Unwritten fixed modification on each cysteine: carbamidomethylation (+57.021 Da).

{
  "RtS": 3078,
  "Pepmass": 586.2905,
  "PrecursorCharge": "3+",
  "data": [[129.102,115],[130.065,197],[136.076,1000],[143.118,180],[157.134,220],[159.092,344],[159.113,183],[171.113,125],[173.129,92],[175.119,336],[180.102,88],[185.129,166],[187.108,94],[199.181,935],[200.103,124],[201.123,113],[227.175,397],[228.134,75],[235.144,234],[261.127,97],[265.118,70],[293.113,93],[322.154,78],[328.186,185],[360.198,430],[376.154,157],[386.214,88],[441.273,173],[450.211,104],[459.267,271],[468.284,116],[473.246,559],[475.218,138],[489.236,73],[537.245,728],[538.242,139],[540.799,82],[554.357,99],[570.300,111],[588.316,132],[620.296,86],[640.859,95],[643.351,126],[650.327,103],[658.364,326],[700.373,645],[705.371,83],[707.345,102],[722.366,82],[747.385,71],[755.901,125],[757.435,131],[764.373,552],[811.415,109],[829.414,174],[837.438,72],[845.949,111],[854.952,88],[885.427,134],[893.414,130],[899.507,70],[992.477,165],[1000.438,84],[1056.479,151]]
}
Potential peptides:
  ALEENWDAAVAQVGAGR, confident
Mods: none; Chemical formula: C75H117N23O26; Precursor mass error: -2.5 ppm; Share of listed intensity explained: 20%; Backbone bonds with an ion: 7 of 16; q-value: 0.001; Protein: Cyclopropane-fatty-acyl-phospholipid synthase (cfa, Q0RHH6); Protein positions: 392-408; Taxon: Frankia alni; Order not fixed by the main ion series: A1-L2, E3-D7, A11-Q12, G14-G16
Annotated peaks:
a2 157.134
W immonium 159.092
y1 175.119
b2 185.129
internal VGA 228.134
y4 360.198
y5 459.267
y6-17 570.300
y7 658.364
y8 757.435
y10 899.507
b9 1000.438

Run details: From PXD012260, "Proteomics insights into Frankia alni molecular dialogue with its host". Taxonomy: Frankia alni ACN14a. Sample details: strain: ACN14a. The proteins were cleaved with trypsin. Tandem mass spectra were obtained on Q Exactive.